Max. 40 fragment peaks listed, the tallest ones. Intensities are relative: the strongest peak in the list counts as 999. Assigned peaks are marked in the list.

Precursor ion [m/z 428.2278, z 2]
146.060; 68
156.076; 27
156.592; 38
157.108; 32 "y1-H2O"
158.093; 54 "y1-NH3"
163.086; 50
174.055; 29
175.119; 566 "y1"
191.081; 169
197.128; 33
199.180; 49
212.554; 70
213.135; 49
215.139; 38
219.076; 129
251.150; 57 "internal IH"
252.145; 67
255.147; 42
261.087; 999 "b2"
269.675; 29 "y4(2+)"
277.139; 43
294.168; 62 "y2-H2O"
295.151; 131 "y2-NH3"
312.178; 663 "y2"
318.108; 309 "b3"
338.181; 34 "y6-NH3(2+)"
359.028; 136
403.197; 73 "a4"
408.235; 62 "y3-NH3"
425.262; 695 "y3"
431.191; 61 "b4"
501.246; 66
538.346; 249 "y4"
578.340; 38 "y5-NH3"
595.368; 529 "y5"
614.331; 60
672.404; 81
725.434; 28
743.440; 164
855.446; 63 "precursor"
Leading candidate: YN(-17.03)GLIHR
Confidence: 75%
Lower-ranked matches: something else (prob. 25%)
Neutral mass: 854.441 Da

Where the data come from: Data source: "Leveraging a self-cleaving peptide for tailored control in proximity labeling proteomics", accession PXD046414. Species of origin: Homo sapiens. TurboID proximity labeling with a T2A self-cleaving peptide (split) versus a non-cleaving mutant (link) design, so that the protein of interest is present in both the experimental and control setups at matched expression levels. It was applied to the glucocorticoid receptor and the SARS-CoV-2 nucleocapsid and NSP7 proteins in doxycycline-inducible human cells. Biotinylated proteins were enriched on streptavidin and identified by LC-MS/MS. Experimental condition: material: cells; extract: streptavidin pull-down of biotinylated proteins. enzyme=trypsin. The mass spectrometer used for acquisition was Q Exactive HF. Processing: isotope clusters collapsed and converted to charge 1; other peaks left as measured.